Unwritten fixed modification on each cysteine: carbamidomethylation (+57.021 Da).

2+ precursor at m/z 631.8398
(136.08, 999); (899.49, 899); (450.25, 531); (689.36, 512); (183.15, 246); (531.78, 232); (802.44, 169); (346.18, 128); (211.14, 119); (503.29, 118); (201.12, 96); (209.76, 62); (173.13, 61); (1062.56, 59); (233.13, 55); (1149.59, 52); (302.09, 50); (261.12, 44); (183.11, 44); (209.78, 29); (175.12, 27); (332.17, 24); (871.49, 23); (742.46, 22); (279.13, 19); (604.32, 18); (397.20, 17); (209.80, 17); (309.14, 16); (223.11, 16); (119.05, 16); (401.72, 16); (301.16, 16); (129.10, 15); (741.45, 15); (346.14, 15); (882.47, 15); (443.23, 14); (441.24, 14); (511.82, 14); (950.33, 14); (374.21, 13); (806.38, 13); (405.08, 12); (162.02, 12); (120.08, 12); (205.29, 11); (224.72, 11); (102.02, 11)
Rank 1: LSYPIGEGTGLR
Certainty: 99%
Theoretical neutral mass: 1261.6667 Da
Error: -1.3 ppm
Explained intensity: 90%
Backbone bonds with an ion: 7 of 11
Protein: VOC domain-containing protein (BSQ49_11670, A0A3S6QRQ0)
Protein's organism: Liquorilactobacillus hordei
Neutral mass: 1261.665 Da
Residues whose order the peaks leave open: G6-E7, G8-L11
Ion assignments: imm(Y) = 136.08; y9 = 899.49; y9++ = 450.25; y7 = 689.36; internal PI-CO = 183.15; y10++ = 531.78; y8 = 802.44; b3-H2O = 346.18; internal PI = 211.14; y5 = 503.29; b2 = 201.12; a2 = 173.13; y10 = 1062.56; internal YP-CO = 233.13; y11 = 1149.59; internal YP = 261.12; b2-H2O = 183.11; y1 = 175.12; y8++ = 401.72; y9-NH3 = 882.47; b4-H2O = 443.23; y9-H2O++ = 441.24; internal YPI = 374.21

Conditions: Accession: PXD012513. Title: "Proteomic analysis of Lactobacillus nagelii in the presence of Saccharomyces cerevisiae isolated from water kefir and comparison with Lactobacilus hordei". Recorded for this sample: organism: Liquorilactobacillus hordei; strain: TMW 1.1822; material: whole culture cells; treatment: none (single culture); time: 10 hour; medium: water kefir medium. Digest: trypsin. Fragmentation: HCD; instrument: Q Exactive HF.